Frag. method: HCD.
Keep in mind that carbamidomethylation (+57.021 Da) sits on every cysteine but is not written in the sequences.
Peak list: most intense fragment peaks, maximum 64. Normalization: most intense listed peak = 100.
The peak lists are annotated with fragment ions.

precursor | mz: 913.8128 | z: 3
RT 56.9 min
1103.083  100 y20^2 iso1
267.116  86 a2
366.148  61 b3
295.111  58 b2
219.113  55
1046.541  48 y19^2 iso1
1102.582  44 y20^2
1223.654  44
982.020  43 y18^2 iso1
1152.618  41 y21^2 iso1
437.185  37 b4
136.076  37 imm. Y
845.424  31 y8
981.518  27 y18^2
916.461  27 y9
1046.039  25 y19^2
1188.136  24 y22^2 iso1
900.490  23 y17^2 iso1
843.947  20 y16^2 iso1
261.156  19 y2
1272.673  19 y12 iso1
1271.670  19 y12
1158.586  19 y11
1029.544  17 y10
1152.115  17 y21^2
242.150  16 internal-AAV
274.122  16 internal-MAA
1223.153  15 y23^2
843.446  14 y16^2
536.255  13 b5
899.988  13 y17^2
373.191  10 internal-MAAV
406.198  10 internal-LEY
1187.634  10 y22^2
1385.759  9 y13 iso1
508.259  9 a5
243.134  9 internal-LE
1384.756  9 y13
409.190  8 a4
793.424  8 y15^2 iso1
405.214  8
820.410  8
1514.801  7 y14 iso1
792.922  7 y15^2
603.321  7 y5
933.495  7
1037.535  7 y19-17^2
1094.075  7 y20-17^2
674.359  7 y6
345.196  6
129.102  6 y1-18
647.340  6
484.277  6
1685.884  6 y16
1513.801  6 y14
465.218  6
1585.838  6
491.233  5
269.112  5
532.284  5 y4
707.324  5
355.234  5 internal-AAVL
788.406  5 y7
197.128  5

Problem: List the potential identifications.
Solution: YMAAVLEYLTAEILELAGNAARDNK, 0.99

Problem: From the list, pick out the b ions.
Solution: b2, b3, b4 and b5.

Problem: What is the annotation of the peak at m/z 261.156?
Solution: m/z 261.156, ion y2, the last 2 residues (NK), charge 1+.